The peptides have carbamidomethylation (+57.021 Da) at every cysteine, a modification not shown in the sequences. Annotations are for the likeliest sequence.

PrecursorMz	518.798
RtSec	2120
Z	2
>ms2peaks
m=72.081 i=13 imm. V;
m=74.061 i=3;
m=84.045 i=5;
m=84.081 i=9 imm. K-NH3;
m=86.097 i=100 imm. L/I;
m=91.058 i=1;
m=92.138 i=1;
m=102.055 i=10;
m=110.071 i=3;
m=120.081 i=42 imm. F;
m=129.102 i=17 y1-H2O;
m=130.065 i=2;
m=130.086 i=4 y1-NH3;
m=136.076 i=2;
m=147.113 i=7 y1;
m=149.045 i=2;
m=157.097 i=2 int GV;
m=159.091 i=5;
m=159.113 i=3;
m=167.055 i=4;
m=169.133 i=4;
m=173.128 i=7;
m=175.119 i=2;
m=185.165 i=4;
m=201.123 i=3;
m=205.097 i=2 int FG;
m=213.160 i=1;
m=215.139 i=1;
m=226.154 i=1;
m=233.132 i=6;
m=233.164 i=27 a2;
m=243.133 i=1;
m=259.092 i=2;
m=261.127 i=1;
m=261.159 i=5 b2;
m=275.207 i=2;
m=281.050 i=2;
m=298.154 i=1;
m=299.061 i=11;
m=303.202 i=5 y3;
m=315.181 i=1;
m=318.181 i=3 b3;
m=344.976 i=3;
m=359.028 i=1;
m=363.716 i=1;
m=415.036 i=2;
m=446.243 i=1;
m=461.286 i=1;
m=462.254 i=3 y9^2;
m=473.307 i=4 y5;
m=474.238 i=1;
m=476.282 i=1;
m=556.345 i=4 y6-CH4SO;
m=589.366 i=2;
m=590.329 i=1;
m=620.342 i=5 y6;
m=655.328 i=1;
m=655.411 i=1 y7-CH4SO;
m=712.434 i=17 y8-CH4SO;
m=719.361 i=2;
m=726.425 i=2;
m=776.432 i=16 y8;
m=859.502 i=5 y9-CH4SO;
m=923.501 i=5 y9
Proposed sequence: IFGVM[+15.9949]GLGVK 0.99
PTMs: oxidation on M5
Formula: C48H81N11O12S
Intensity explained: 72%
Cleavages seen: 7 of 9
Precursor neutral mass: 1035.581 Da
Stretches of unproven order: G6-L7, G8-V9

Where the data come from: Derived from Roseburia intestinalis L1-82. Protease used: trypsin. The instrument was Q Exactive, and the fragmentation method was HCD.